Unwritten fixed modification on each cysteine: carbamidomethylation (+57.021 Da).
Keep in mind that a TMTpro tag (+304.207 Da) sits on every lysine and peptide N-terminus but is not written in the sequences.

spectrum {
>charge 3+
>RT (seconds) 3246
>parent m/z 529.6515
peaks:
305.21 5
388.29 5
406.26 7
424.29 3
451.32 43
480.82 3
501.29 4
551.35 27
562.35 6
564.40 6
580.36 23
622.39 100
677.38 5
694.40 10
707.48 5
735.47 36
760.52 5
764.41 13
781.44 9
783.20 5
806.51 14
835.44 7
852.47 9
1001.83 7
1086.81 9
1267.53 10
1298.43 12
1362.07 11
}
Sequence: FVALASNEK
Match confidence: 0.99
Modified residues: only the fixed ones; Formula: C60[13C]14H121N13[15N]4O20; Theoretical neutral mass: 1585.9325 Da; Mass error: +0.1 ppm; Intensity explained: 79%; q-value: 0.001; Species: Homo sapiens
Labelled peaks: 451.32 -> y1, 580.36 -> y2, 694.40 -> y3, 781.44 -> y4, 852.47 -> y5, 551.35 -> b2, 622.39 -> b3, 735.47 -> b4, 806.51 -> b5, 562.35 -> y2-H2O, 677.38 -> y3-NH3, 764.41 -> y4-NH3, 835.44 -> y5-NH3, 424.29 -> a1, 707.48 -> a4, 305.21 -> intact tag

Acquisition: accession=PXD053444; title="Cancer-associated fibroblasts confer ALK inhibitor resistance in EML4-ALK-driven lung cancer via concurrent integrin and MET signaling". This one is from Homo sapiens. Sample details: run type: fraction series; extract: whole proteome (no phospho-enrichment); tmt channels: vehicle (DMSO) or ALK inhibitor (AL1), monoculture or coculture with fibroblasts, 4 replicates each; fraction: 23. The peptides result from digestion with trypsin. The instrument was Q Exactive.